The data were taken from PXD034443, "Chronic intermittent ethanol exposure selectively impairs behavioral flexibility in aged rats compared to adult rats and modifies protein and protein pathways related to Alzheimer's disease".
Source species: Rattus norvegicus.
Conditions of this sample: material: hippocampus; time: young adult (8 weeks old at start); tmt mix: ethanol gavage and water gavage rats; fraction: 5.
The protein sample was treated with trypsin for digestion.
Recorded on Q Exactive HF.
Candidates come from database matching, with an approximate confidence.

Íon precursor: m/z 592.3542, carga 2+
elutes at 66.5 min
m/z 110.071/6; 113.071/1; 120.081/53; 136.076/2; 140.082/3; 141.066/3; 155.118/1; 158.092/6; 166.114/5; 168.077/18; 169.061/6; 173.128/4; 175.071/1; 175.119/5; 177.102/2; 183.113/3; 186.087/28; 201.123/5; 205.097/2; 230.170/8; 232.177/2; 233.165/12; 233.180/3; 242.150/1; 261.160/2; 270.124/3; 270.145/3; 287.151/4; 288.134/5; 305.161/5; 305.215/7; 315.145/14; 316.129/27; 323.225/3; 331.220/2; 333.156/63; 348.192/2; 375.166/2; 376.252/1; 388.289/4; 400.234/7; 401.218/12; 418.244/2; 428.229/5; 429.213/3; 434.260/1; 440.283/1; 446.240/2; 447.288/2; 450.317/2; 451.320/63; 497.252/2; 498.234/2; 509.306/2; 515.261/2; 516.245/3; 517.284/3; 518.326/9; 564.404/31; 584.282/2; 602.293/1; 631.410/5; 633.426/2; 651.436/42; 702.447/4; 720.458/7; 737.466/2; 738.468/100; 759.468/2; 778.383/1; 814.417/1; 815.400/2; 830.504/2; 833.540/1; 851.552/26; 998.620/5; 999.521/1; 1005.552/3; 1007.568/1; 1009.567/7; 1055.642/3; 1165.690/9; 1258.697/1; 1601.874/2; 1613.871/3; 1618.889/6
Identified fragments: 120.08 immonium F, 158.09 a_2, 168.08 b_2-H2O, 169.06 b_2-NH3, 173.13 int(IS-CO), 175.07 int(SS), 177.10 int(GF-CO), 183.11 int(IS-H2O), 186.09 b_2, 201.12 int(IS), 205.10 int(GF), 233.17 int(FI-CO), 261.16 int(FI), 305.16 a_3, 305.22 intact tag, 315.15 b_3-H2O, 316.13 b_3-NH3, 333.16 b_3, 348.19 int(FIS), 418.24 a_4, 428.23 b_4-H2O, 429.21 b_4-NH3, 446.24 b_4, 451.32 y_1, 515.26 b_5-H2O, 516.25 b_5-NH3, 564.40 y_2, 602.29 b_6-H2O, 633.43 y_3-H2O, 651.44 y_3, 720.46 y_4-H2O, 738.47 y_4, 833.54 y_5-H2O, 851.55 y_5, 998.62 y_6, 1055.64 y_7
Peptide call: QGFISSLK(tmtpro) [99%]
PTMs: a TMTpro tag on K8; Calculated monoisotopic mass: 1182.6933 Da; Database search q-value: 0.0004; Protein match: SEC23-interacting protein (Sec23ip, A6IA18); Protein positions: 871-878; Precursor neutral mass: 1182.694 Da; Residues whose order the peaks leave open: none